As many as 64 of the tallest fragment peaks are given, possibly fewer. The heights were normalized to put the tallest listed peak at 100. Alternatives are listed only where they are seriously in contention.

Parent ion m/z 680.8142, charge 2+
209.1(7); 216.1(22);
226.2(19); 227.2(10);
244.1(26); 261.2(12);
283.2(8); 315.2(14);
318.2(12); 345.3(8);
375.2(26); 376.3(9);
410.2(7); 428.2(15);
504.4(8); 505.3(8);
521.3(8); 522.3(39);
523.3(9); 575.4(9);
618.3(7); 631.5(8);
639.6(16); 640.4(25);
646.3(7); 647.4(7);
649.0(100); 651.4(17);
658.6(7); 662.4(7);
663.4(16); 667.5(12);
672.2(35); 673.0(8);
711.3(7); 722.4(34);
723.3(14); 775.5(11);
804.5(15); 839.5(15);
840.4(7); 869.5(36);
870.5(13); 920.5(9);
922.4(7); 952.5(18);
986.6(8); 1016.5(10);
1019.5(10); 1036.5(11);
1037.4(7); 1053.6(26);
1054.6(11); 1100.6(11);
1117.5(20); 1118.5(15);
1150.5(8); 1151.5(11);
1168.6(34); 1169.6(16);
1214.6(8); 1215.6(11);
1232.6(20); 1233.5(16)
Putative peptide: KDTM(ox)FAEFGGNK
Probability: 99%
Elemental formula: C59H89N15O20S | Bond coverage: 10 of 11 | Neutral mass: 1359.614 Da
Ion assignments: {"216.1": "a2", "226.2": "b2-H2O", "244.1": "b2", "261.2": "y2", "318.2": "y3", "345.3": "b3", "375.2": "y4", "376.3": "y4 iso1", "504.4": "y5-H2O", "505.3": "y5-NH3", "522.3": "y5", "523.3": "y5 iso1", "651.4": "y6", "672.2": "precursor-H2O^2", "722.4": "y7", "723.3": "y7 iso1", "839.5": "b7", "840.4": "b7 iso1", "869.5": "y8", "870.5": "y8 iso1", "986.6": "b8", "1016.5": "y9", "1100.6": "b10", "1117.5": "y10", "1118.5": "y10 iso1", "1215.6": "y11-NH3", "1232.6": "y11", "1233.5": "y11 iso1"}

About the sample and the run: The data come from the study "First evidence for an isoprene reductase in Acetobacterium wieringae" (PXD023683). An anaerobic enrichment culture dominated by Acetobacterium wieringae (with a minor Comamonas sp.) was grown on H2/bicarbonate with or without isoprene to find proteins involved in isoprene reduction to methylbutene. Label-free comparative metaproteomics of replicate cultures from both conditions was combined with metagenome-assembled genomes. Experimental condition: organism: enrichment culture (Acetobacterium wieringae and Comamonas sp.); material: cells; medium: H2/bicarbonate minimal medium; treatment: isoprene; time: 10 days. Digestion enzyme: trypsin. MS2 spectra: HCD, acquired on Orbitrap Fusion Lumos. Expect fragment mass errors of up to 0.5 m/z.